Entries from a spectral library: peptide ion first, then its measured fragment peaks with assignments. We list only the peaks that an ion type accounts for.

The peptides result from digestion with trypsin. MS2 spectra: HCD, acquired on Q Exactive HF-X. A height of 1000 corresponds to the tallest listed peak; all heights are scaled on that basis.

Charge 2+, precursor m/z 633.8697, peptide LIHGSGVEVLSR
(520.785, 1000) y10^2+
(903.502, 393) y9
(110.073, 275) immonium H
(364.238, 160) b3
(1040.558, 116) y10
(199.183, 109) a2
(846.479, 109) y8
(511.780, 106) y10-18^2+
(195.091, 97) internal-HG
(175.122, 69) y1
(577.327, 55) y11^2+
(759.443, 54) y7
(173.131, 52) internal-LS-28
(603.346, 45) y5
(229.122, 40) internal-VE
(201.126, 38) internal-LS
(346.228, 30) b3-18
Reliability: 0.99

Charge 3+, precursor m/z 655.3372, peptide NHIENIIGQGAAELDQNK
(721.371, 1000) b6
(608.286, 470) b5
(945.475, 422) y9
(817.418, 395) y7
(538.784, 294) b10^2+
(1130.557, 289) y11
(129.104, 270) y1-18
(746.383, 264) y6
(834.459, 258) b7
(617.333, 249) y5
(504.247, 233) y4
(101.073, 186) immonium Q
(243.112, 137) internal-GQG
(888.451, 135) y8
(261.159, 133) y2
(252.113, 130) b2
(147.115, 128) y1
(693.380, 125) a6
(200.106, 125) internal-GAA
(110.073, 120) immonium H
(102.057, 119) immonium E
(365.199, 114) b3
(417.736, 114) b7^2+
(389.219, 112) y3
(372.193, 93) y3-17
(892.485, 91) b8 13C
(891.474, 90) b8
Reliability: 0.90

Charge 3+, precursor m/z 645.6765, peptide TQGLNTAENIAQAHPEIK
(230.117, 1000) b2
(486.301, 491) y4
(893.496, 449) y8
(853.467, 424) y16^2+
(287.137, 262) b3
(147.115, 238) y1
(129.104, 221) y1-18
(101.073, 201) immonium Q
(260.200, 195) y2
(694.397, 174) y6
(822.453, 157) y7
(130.088, 136) y1-17
(212.106, 128) b2-18
(711.388, 121) y13^2+
(623.358, 117) y5
(1120.628, 116) y10
(768.406, 112) y14^2+
(1249.667, 110) y11
(382.218, 100) b4-18
(400.225, 88) b4
(844.951, 87) y16-17^2+
(447.250, 82) y8^2+
(372.230, 82) a4
Reliability: 0.99